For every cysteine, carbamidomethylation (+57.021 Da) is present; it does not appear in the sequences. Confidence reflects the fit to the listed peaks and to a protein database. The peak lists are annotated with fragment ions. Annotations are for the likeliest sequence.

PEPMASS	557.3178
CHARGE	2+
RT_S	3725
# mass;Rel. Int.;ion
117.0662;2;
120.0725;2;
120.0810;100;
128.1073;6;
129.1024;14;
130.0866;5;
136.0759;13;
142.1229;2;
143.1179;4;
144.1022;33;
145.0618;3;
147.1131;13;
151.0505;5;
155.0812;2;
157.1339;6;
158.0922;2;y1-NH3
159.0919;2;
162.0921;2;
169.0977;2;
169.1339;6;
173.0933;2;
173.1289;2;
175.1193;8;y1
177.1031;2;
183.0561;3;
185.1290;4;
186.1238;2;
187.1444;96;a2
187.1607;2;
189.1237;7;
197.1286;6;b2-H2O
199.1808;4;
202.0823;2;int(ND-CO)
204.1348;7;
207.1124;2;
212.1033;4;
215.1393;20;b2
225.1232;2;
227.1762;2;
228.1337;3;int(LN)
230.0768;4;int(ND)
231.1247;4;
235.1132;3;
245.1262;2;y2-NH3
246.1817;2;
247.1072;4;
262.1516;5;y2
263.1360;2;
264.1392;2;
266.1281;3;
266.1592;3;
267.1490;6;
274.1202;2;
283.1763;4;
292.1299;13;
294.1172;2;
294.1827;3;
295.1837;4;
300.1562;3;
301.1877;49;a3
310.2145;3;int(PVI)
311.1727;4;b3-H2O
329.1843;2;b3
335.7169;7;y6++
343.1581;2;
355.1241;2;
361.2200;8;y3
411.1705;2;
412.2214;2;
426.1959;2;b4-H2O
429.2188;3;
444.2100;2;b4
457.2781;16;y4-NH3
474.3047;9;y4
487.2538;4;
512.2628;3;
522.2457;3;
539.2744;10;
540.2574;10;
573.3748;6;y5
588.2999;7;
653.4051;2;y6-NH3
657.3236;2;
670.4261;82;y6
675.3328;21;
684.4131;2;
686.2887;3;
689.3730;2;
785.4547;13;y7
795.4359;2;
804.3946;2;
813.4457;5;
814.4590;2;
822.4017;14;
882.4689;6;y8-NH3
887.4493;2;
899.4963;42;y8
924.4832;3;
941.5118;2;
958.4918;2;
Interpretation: TLNDPVIVSR
ID confidence: 0.99
Elemental formula: C48H84N14O16 | Monoisotopic mass: 1112.6190 Da | Precursor mass error: +1.9 ppm | Intensity explained: 48% | Backbone bonds with an ion: 8 of 9 | Stretches of unproven order: T1-L2
Probably co-isolated: SGFFSTGEPGK (2+, m/z 557.26): b2 145.0618, y1 147.1131, y2 204.1348, b3 292.1299, y5 487.2538, y6 588.2999, y7 675.3328, y8 822.4017

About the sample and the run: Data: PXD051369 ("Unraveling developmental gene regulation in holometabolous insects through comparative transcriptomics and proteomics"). This sample is of Bombyx mori origin. Experimental condition: material: whole animal; time: egg, freshly laid (white); stage: egg. The digestion used trypsin. Recorded with HCD fragmentation (instrument: Orbitrap Exploris 480).